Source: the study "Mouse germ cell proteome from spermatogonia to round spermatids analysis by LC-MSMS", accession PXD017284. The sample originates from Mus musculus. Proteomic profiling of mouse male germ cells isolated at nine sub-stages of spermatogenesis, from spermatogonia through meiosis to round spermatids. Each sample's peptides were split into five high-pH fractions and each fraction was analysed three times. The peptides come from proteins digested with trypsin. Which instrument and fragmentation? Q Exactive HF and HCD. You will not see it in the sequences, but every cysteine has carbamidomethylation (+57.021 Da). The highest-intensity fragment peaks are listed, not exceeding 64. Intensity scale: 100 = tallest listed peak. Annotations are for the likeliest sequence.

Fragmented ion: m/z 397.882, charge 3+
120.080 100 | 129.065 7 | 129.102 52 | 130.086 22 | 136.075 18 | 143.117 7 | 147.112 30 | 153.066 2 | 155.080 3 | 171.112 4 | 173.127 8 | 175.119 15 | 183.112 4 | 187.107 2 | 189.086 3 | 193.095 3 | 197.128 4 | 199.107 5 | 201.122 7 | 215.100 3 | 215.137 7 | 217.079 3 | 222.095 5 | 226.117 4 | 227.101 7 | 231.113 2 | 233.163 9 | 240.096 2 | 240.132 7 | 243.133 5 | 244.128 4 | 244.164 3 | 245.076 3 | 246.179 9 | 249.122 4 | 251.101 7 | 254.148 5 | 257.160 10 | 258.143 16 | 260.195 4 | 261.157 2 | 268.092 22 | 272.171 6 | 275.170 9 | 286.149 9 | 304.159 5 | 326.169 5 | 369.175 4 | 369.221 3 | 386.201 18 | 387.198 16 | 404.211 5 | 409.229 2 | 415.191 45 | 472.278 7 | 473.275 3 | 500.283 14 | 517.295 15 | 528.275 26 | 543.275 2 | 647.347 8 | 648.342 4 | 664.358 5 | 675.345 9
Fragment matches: y1 = 147.112, y2 = 275.170, y3 = 404.211, y4 = 517.295, y5 = 664.358, b2 = 286.149, b3 = 415.191, b4 = 528.275, b5 = 675.345, y1-H2O = 129.102, y1-NH3 = 130.086, y2-H2O = 257.160, y2-NH3 = 258.143, y3-H2O = 386.201, a3 = 387.198, a4 = 500.283, a5 = 647.347, internal-EL-CO = 215.137, internal-LF-CO = 233.163, internal-EL = 243.133, internal-LF = 261.157, F immonium = 120.080
Plausible peptides: {"REELFIEQK": "99%"}
Mods: none
Chemical formula: C53H86N14O17
Theoretical neutral mass: 1190.6295 Da
Share of listed intensity explained: 66%
Bonds covered: 7 of 8
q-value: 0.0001
From protein: U3 small nucleolar RNA-associated protein NOL7 (Nol7, Q9D7Z3)
Protein's organism: Mus musculus
Order not shown by the fragments: R1-E2